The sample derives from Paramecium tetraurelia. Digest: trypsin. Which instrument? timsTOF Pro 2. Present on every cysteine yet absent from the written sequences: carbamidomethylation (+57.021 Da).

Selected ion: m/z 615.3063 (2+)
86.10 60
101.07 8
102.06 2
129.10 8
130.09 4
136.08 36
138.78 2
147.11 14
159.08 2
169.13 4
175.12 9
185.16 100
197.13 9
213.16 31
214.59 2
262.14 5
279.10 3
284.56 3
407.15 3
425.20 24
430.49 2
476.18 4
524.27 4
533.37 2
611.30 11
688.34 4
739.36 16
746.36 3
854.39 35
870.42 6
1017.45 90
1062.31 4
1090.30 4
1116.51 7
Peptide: LVYDQSVYDK (0.99)
Chemical formula: C56H84N12O19; Theoretical neutral mass: 1228.5976 Da; Intensity explained: 89%; Bonds covered: 9 of 9; Measured neutral mass: 1228.598 Da; Order not fixed by the main ion series: none
Identified fragments:
Imm-L/I 86.10
Imm-Q 101.07
y1-H2O 129.10
y1-NH3 130.09
Imm-Y 136.08
y1 147.11
a2 185.16
b2 213.16
y2 262.14
internal YD 279.10
internal YDQ 407.15
y3 425.20
y4 524.27
y5 611.30
b6-H2O 688.34
y6 739.36
y7 854.39
y8 1017.45
y9 1116.51